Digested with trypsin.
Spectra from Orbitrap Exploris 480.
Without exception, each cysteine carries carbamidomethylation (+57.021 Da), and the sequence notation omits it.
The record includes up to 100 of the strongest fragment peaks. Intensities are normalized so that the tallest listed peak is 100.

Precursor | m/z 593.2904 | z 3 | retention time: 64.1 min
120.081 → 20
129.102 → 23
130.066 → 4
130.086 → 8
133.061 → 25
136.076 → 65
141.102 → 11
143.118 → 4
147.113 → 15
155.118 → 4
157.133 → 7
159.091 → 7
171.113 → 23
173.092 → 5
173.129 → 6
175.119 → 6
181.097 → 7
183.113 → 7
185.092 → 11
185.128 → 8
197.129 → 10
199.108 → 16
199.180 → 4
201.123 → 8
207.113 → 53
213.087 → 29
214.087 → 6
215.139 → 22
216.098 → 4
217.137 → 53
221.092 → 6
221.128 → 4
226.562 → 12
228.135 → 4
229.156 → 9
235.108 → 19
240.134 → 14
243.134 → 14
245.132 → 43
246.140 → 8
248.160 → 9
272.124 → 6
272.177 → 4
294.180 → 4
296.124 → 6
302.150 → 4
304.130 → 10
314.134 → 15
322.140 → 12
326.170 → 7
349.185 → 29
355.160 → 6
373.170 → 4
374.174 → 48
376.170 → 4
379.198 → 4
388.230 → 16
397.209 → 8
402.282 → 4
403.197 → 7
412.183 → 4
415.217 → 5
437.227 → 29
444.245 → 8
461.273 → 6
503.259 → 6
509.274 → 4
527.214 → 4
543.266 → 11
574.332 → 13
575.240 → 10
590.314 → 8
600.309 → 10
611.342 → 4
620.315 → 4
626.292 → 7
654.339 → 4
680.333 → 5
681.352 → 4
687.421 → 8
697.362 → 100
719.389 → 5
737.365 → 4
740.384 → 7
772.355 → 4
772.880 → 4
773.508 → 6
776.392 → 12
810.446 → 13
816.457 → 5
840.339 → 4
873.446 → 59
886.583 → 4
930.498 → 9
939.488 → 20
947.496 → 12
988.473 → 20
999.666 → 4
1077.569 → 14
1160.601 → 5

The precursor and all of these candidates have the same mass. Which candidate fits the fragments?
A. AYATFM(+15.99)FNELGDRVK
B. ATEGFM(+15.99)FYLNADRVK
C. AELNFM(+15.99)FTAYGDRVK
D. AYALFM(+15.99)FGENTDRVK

Option A, AYATFM(+15.99)FNELGDRVK.

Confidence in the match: 99%
Peak identities:
136.08 imm(Y)
207.11 a_2
129.10 y_1-H2O
120.08 imm(F)
235.11 b_2
147.11 y_1
1077.57 y_9
574.33 y_5
930.50 y_8
229.16 y_2-NH3
687.42 y_6
130.09 y_1-NH3
816.46 y_7
1160.60 y_10-CH4SO
402.28 y_3
Looks chimeric with: MLEIPPDVGGR/2 at m/z 592.31, with y_1 175.12, b_2 245.13, b_3 374.17, y_4 388.23, y_5 503.26, y_6 600.31, y_7 697.36, y_8 810.45, y_9 939.49